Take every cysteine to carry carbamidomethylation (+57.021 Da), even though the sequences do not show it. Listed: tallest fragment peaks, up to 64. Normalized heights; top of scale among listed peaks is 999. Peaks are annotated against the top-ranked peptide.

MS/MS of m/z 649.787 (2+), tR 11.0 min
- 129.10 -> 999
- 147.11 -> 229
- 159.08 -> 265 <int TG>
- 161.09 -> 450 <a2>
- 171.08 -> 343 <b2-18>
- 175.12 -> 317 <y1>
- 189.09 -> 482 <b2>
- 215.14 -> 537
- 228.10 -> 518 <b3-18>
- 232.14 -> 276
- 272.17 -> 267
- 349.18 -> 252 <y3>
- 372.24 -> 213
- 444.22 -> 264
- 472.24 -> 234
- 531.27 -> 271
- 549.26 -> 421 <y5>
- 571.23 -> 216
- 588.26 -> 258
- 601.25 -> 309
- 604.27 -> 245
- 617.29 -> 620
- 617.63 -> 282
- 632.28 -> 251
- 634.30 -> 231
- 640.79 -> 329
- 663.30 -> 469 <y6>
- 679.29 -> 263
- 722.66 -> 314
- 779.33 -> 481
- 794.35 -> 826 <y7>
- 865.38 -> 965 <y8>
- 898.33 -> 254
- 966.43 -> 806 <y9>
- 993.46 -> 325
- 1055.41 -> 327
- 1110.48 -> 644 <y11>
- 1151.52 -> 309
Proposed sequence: STGSTAMNAESSR (confidence 99%)
Molecular formula: C48H83N17O23S
Explained intensity: 45%
Bonds covered: 8 of 12
Measured neutral mass: 1297.559 Da
Residues the ladder does not order: S1-T2, G3-S4, A9-E10

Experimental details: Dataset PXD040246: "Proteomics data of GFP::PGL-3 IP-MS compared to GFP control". The material is from Caenorhabditis elegans. Sample details: material: embryos; treatment: heat stress (26 °C); extract: GFP-Trap immunoprecipitation. Cleaved with trypsin. Peptides were fragmented with HCD and the spectra were recorded on Orbitrap Exploris 480.